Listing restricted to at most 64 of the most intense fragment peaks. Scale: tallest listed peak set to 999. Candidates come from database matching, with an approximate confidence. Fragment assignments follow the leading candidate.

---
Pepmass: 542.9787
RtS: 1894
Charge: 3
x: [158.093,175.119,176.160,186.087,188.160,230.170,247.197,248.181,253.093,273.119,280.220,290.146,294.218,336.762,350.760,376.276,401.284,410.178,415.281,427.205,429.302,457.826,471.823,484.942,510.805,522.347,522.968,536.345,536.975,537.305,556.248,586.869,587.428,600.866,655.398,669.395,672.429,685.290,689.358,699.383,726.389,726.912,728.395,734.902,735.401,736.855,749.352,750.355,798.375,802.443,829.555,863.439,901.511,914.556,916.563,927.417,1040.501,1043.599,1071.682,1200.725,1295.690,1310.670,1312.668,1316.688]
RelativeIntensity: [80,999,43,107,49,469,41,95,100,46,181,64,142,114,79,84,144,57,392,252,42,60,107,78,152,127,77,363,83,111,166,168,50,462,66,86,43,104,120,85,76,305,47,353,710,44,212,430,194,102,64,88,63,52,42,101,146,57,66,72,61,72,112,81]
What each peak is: 175.119 (y1 +R), 290.146 (y2 +D), 427.205 (y3 +H), 556.248 (y4 +E), 685.290 (y5 +E), 798.375 (y6 +L), 927.417 (y7 +E), 1040.501 (y8 +L), 587.428 (b1 +[+229.1629]-K[+229.1629]), 294.218 (b1++), 350.760 (b2++ +L), 829.555 (b3 +E), 415.281 (b3++), 471.823 (b4++ +L), 1071.682 (b5 +E), 536.345 (b5++), 1200.725 (b6 +E), 600.866 (b6++), 669.395 (b7++ +H), 726.912 (b8++ +D), 158.093 (y1-NH3), 273.119 (y2-NH3), 410.178 (y3-NH3), 536.975 (parent-H2O+++), 537.305 (parent-NH3+++), 253.093 (internal HD), 230.170 (cleaved tag)
Top candidate: [+229.1629]-K[+229.1629]LELEEHDR [almost certain]
Mods: a TMT 6/10/11-plex tag on the N-terminus and a TMT 6/10/11-plex tag on K1
Calculated mass: 1625.9143 Da
Mass error: +0.0 ppm
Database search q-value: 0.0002
Neutral mass: 1625.914 Da
Order not fixed by the main ion series: none

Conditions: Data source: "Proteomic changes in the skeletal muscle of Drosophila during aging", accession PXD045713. Sample from Drosophila melanogaster. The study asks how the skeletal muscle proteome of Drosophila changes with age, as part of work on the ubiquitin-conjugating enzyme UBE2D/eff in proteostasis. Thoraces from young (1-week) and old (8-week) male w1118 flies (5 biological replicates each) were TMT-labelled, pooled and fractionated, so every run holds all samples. Sample conditions: run type: fraction series; strain: w1118; material: thorax (skeletal muscle), male; mixed conditions: age 1 week and 8 weeks; fraction: 14. Digestion of the proteins employed trypsin. Instrument and fragmentation method: Orbitrap Fusion, HCD.